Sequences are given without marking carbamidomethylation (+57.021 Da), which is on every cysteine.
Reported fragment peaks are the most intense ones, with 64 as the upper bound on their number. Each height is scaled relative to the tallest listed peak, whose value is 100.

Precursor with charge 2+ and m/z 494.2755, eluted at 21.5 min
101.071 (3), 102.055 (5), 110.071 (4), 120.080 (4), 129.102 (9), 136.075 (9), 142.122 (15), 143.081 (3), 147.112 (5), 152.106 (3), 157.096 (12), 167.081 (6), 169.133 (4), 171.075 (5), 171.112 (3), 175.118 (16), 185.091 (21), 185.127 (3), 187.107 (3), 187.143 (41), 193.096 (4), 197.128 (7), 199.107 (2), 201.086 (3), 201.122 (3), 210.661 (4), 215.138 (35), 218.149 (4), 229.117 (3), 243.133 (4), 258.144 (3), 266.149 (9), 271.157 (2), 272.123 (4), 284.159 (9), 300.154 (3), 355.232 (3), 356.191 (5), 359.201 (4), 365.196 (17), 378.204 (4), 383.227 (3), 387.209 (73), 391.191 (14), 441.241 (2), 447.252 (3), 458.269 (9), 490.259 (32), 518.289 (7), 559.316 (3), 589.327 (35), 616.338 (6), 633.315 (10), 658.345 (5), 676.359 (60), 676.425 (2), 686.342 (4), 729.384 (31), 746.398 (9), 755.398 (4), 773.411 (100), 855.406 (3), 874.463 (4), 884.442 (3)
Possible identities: {"ITPSVVSER": "99%"}
PTMs: none
Formula: C42H74N12O15
Bonds covered: 7 of 8
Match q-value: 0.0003
Source protein: 40S ribosomal protein S25 (LOC116303144, A0A6P8INN0)
Location: 66-74
Observed mass: 986.536 Da
Termini: one end was not made by the enzyme
Order not shown by the fragments: S7-E8
Assigned peaks:
ion	m/z
immonium E	102.055
PS-CO internal	157.096
PS-H2O internal	167.081
TP-CO internal	171.112
y(1)	175.118
PS internal	185.091
SV internal	187.107
a(2)	187.143
b(2)-H2O	197.128
TP internal	199.107
b(2)	215.138
PSV-H2O internal	266.149
PSV internal	284.159
y(7)-H2O²⁺	378.204
PSVV internal	383.227
y(7)²⁺	387.209
y(3)	391.191
y(4)	490.259
y(5)	589.327
y(6)-H2O	658.345
y(6)	676.359
y(7)-H2O	755.398
y(7)	773.411
y(8)	874.463

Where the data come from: Sample origin: Actinia fragacea. Conditions of this sample: extract: SDT buffer protein extract, trypsin digest. Digestion of the proteins employed trypsin. How were the spectra acquired? On Q Exactive HF, using HCD.